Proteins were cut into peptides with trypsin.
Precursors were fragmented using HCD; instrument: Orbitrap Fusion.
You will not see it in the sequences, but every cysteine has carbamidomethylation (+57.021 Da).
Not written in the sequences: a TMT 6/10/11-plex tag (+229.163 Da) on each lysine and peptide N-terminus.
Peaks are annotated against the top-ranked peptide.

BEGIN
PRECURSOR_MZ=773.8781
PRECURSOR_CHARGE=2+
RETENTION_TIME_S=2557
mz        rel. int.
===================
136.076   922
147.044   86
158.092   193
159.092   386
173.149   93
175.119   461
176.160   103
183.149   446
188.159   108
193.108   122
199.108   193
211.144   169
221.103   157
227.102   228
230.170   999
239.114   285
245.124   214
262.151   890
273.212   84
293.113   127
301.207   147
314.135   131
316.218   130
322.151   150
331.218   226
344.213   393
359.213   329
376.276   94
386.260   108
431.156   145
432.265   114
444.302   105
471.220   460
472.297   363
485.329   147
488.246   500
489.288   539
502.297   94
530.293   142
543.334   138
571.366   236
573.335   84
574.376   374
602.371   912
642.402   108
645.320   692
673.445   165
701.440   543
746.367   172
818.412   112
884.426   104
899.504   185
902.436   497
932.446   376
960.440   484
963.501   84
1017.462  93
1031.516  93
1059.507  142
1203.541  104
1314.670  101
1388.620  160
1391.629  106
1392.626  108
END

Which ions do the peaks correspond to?
175.119 is y1 | 262.151 is y2 | 488.246 is y4 | 902.436 is y7 | 1017.462 is y8 | 1203.541 is y9 | 344.213 is b1 | 530.293 is b2 | 645.320 is b3 | 960.440 is b5 | 1059.507 is b6 | 158.092 is y1-17 | 245.124 is y2-17 | 471.220 is y4-17 | 884.426 is y7-18 | 316.218 is a1 | 502.297 is a2 | 932.446 is a5 | 1031.516 is a6 | 314.135 is int. PES | 431.156 is int. WDE | 159.092 is imm(W) | 230.170 is whole tag

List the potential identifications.
NWDEWVPESR
Reliability: confident

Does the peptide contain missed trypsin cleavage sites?
No missed sites.